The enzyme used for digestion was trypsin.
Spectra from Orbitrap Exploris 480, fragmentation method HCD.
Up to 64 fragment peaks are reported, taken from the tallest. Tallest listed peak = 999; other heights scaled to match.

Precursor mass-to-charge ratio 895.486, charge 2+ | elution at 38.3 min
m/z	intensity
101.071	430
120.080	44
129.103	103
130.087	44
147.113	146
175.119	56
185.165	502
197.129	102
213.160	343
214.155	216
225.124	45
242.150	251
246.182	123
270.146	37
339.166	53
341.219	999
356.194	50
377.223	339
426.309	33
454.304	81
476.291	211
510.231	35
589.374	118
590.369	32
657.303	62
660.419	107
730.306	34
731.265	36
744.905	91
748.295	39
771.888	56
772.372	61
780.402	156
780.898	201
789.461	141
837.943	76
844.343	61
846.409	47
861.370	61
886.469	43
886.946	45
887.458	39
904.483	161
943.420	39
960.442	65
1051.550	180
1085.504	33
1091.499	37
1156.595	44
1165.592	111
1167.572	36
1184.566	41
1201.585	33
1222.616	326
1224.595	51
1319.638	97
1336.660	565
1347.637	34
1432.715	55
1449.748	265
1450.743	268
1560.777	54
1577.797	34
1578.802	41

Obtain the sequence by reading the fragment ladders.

The precursor, m/z 895.486 with charge state 2+, has neutral mass 1788.957 Da.

In the y series, reading runs from the C-terminus and begins at water plus a proton (19.018):
y1 147.113: +128.095 = K
y2 246.182: +99.069 = V
y3 377.223: +131.041 = M
y4 476.291: +99.068 = V
y5 589.374: +113.083 = L/I
y6 660.419: +71.045 = A
y7 789.461: +129.042 = E
y8 904.483: +115.022 = D
y9 1051.550: +147.067 = F
y10 1165.592: +114.042 = N
y11 1222.616: +57.024 = G
y12 1336.660: +114.044 = N
y13 1449.748: +113.088 = L/I
y14 1577.797: +128.049 = Q
Difference between MH+ and the last y ion: 212.17 = possibly L/I + V

b ladder from the N-terminus, baseline proton = 1.007:
b2 213.160: +212.153 = possibly L/I + V
b3 341.219: +128.059 = Q
b4 454.304: +113.085 = L/I
b(n) 1201.585: +747.281 = an unassigned stretch

That gives [gap 212.153]QLNGNFDEALVMVK; these steps do not settle the rest. L is written for L/I.

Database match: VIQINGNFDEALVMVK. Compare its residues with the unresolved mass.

- VI: calculated 212.152, observed 212.153
Peptide mass: 1788.944 Da (calculated).

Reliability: 99%
Peak identities: 101.071 immonium Q, 120.080 immonium F, 129.103 y1-H2O, 130.087 y1-NH3, 147.113 y1, 185.165 a2, 213.160 b2, 214.155 internal IQ-CO, 242.150 internal IQ, 246.182 y2, 341.219 b3, 356.194 internal QIN, 377.223 y3, 426.309 a4, 454.304 b4, 476.291 y4, 589.374 y5, 660.419 y6, 780.402 y14-H2O++, 780.898 y14-NH3++, 789.461 y7, 887.458 y8-NH3, 904.483 y8, 1051.550 y9, 1165.592 y10, 1184.566 b11-NH3, 1201.585 b11, 1222.616 y11, 1319.638 y12-NH3, 1336.660 y12, 1432.715 y13-NH3, 1449.748 y13, 1450.743 y13 M+1, 1560.777 y14-NH3, 1577.797 y14, 1578.802 y14 M+1